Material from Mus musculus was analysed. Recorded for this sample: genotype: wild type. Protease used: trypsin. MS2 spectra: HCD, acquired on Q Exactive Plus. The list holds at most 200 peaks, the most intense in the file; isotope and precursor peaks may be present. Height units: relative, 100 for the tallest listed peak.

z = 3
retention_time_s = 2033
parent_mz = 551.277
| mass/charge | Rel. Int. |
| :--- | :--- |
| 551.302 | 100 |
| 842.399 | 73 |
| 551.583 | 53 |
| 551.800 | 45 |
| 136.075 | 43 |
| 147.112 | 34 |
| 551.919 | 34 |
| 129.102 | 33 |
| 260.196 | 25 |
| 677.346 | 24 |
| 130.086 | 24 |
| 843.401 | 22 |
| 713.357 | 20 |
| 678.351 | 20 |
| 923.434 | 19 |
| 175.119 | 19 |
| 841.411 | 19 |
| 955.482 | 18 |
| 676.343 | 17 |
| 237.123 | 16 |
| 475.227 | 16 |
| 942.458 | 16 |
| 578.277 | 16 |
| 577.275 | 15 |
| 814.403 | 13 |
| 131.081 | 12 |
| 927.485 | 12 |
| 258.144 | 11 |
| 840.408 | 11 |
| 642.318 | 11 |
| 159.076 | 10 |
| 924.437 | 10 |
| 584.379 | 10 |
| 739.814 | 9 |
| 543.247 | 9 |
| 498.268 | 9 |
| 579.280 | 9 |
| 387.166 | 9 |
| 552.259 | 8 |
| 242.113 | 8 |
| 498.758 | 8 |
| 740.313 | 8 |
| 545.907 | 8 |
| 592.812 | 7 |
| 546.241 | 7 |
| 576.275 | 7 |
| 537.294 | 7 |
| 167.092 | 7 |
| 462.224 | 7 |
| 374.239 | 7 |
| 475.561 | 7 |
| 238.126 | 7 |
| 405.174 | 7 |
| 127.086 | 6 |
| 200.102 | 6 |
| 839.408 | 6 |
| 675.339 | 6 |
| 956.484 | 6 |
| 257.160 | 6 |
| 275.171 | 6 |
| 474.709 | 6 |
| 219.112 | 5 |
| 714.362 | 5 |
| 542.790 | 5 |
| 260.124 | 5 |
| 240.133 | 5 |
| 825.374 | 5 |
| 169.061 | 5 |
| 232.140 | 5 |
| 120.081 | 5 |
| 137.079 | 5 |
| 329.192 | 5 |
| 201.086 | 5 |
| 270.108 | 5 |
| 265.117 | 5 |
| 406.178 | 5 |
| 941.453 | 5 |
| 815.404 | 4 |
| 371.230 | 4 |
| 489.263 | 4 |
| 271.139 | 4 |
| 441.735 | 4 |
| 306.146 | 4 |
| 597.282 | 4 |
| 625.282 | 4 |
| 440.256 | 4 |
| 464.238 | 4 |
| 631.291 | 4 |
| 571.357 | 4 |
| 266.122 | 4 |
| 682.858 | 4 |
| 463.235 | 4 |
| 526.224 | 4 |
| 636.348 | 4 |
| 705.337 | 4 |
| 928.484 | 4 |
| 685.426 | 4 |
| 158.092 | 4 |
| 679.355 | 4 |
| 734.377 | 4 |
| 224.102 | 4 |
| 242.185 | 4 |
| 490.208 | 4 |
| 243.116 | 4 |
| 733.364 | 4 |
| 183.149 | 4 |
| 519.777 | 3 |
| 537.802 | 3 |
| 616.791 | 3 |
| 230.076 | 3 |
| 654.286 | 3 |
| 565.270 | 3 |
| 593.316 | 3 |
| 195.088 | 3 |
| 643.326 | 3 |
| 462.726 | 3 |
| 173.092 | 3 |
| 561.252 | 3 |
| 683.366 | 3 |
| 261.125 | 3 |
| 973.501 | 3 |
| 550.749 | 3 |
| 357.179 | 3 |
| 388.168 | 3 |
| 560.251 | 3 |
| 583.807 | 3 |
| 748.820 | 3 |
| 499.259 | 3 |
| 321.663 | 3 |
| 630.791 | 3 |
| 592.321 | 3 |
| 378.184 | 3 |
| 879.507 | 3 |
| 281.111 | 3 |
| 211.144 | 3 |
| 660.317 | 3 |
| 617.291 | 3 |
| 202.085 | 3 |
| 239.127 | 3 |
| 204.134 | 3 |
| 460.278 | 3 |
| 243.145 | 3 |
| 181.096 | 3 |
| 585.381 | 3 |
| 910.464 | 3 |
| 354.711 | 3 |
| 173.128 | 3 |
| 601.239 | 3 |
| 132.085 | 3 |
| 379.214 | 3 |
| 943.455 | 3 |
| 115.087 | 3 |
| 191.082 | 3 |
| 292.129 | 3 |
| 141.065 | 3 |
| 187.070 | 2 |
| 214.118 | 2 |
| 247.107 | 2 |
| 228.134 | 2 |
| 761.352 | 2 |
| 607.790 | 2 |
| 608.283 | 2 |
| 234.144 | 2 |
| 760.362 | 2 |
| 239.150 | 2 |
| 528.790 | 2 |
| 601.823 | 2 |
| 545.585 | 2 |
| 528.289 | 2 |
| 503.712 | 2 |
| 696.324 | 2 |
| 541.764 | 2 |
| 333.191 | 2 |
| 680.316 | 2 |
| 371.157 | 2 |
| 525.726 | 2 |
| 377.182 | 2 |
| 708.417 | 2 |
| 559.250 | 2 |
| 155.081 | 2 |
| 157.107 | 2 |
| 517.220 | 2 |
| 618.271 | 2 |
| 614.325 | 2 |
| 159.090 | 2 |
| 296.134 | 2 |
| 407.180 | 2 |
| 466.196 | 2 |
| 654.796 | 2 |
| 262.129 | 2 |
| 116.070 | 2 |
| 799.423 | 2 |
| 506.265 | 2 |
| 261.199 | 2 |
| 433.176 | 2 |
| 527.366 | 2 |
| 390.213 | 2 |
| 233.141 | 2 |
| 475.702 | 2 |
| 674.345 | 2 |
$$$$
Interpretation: EGTYQGHH(+57.02)TPIVQK
Chance of being right: 80%
Next best: EGTYQGH(+57.02)HTPIVQK [10%]
Ions assigned, assuming the first: 136.075 = immonium Y; 147.112 = y1; 129.102 = y1-18; 130.086 = y1-17; 258.144 = y2-17; 159.076 = a2; 584.379 = y5; 387.166 = b7(2+); 592.812 = y10-17(2+); 537.294 = y9(2+); 374.239 = y3; 257.160 = y2-18; 275.171 = y2; 260.124 = a3; 169.061 = b2-18; 137.079 = immonium Y iso1; 270.108 = b3-18; 440.256 = y7(2+); 631.291 = b11-17(2+); 682.858 = y11(2+); 685.426 = y6; 593.316 = y10-17(2+) iso1; 683.366 = y11(2+) iso1; 630.791 = b11-18(2+); 592.321 = y10-18(2+); 879.507 = y7; 585.381 = y5 iso1; 187.070 = b2; 528.790 = y9-17(2+); 528.289 = y9-18(2+); 680.316 = b12-18(2+); 525.726 = b9-18(2+); 433.176 = b4-18; 674.345 = y11-17(2+)